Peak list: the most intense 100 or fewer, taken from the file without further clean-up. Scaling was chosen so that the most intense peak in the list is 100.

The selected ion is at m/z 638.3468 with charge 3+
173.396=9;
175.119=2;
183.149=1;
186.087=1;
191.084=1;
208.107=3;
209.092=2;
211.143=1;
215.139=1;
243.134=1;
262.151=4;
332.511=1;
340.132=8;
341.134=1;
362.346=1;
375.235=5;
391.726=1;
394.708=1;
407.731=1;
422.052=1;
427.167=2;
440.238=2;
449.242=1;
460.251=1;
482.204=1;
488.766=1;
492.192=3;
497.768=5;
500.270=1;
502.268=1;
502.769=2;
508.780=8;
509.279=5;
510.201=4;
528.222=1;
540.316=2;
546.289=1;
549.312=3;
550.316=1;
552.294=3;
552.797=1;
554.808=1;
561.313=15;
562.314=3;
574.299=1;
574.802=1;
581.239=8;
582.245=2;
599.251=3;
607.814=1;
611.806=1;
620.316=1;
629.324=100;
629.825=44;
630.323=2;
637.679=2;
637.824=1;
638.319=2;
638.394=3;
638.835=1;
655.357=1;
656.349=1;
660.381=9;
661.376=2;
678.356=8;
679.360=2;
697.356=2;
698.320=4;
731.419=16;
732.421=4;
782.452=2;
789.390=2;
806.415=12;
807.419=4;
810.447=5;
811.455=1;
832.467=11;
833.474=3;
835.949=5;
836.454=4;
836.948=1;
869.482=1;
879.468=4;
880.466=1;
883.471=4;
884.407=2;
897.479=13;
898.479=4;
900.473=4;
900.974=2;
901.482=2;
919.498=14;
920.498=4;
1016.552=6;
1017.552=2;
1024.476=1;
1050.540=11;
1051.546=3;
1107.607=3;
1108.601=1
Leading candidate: IESRPGGISPLQEFQVR - 0.99
Mods: none; Precursor mass error: +1.0 ppm; Matched intensity: 31%; Bonds covered: 10 of 16; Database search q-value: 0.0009; Protein: Trigger factor (tig, A0A0D8FY46); Organism: Ferrimicrobium acidiphilum; Observed mass: 1912.019 Da; Termini: one end was not made by the enzyme
Peak assignments:
m/z 175.119: y1
m/z 549.312: y4
m/z 678.356: y5
m/z 806.415: y6
m/z 919.498: y7
m/z 460.251: y7(2+)
m/z 1016.552: y8
m/z 508.780: y8(2+)
m/z 552.294: y9(2+)
m/z 835.949: y15(2+)
m/z 900.473: y16(2+)
m/z 243.134: b2
m/z 697.356: b7
m/z 810.447: b8
m/z 897.479: b9
m/z 449.242: b9(2+)
m/z 497.768: b10(2+)
m/z 1107.607: b11
m/z 789.390: y6-NH3
m/z 394.708: y6-H2O(2+)
m/z 500.270: y8-NH3(2+)
m/z 879.468: b9-H2O
m/z 440.238: b9-H2O(2+)
m/z 488.766: b10-H2O(2+)
m/z 215.139: a2
m/z 782.452: a8
m/z 869.482: a9
m/z 509.279: y8(2+) 13C
m/z 550.316: y4 13C
m/z 552.797: y9(2+) 13C
m/z 679.360: y5 13C
m/z 807.419: y6 13C
m/z 811.455: b8 13C
m/z 836.454: y15(2+) 13C
m/z 880.466: b9-H2O 13C
m/z 898.479: b9 13C
m/z 900.974: y16(2+) 13C
m/z 901.482: y16(2+) 13C2
m/z 920.498: y7 13C
m/z 1017.552: y8 13C
m/z 1108.601: b11 13C

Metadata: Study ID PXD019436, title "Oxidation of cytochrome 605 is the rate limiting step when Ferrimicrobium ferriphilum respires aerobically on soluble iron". Biological source: Ferrimicrobium acidiphilum DSM 19497. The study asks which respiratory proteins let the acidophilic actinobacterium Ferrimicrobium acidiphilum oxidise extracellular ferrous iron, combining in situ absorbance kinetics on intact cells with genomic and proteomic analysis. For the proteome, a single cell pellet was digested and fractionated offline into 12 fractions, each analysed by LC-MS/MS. Conditions of this sample: run type: fraction series; strain: DSM 19497; material: cells; fraction: basic reverse phase fraction 11. Enzyme used for proteolysis: trypsin. Instrument and fragmentation method: Orbitrap Fusion, HCD.